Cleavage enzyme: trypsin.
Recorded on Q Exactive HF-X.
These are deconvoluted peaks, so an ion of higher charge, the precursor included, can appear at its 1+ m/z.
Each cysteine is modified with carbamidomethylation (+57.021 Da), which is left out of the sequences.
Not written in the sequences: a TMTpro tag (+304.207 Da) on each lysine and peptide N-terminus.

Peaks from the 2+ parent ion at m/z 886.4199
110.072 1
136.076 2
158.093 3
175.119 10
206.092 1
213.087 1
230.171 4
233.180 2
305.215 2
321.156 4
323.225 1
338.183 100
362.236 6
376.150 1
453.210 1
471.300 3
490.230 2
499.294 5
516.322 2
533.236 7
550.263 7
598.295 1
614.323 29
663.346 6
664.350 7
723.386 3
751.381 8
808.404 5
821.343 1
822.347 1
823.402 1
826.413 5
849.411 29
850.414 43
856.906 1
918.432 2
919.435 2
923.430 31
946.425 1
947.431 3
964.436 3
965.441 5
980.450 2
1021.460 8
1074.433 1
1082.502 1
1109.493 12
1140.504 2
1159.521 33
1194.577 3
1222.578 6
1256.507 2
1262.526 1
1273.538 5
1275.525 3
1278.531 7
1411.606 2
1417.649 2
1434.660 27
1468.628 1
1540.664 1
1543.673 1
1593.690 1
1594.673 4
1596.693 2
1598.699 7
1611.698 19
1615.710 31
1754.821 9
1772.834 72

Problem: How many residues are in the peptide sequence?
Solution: 13 residues in total.

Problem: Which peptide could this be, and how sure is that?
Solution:
* GHDHGN(+0.98)GELPDYR	0.99

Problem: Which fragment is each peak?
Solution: y1+ = 175.12, y2+ = 338.18, y3+ = 453.21, y4+ = 550.26, y5+ = 663.35, y7+ = 849.41, y8+ = 964.44, y9+ = 1021.46, y11+ = 1273.54, b1+ = 362.24, b2+ = 499.29, b3+ = 614.32, b4+ = 751.38, b5+ = 808.40, b6+ = 923.43, b7+ = 980.45, b8+ = 1109.49, b9+ = 1222.58, b11+ = 1434.66, y1-NH3+ = 158.09, y2-NH3+ = 321.16, y4-NH3+ = 533.24, y8-H2O+ = 946.43, y10-H2O+ = 1140.50, a2+ = 471.30, a4+ = 723.39, a9+ = 1194.58, internal PD = 213.09, internal PDY = 376.15, immonium H = 110.07, immonium Y = 136.08, intact tag = 305.22

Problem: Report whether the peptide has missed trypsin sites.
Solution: No site was missed.